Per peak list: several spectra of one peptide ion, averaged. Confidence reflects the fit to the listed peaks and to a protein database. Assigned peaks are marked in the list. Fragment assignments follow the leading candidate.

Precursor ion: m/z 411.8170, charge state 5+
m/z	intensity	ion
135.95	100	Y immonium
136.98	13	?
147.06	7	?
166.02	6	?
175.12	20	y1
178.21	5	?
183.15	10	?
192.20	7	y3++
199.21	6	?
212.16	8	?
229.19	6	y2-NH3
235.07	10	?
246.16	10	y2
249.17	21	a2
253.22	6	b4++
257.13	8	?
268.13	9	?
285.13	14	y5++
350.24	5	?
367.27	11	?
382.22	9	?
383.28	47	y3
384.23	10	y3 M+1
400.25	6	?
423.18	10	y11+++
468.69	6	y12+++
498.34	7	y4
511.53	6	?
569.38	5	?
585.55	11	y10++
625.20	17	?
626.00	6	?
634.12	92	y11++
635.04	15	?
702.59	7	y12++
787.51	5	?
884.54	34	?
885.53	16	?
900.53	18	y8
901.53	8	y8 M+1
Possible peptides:
1) YLLDFHPLRPSFADHAR [99%]
Modified residues: none; Chemical formula: C96H139N27O24; Calculated monoisotopic mass: 2054.0486 Da; Bonds covered: 10 of 16

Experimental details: The sample was sourced from Zea mays. The spectra were recorded with HCD fragmentation. Expect fragment mass errors of up to 0.5 m/z.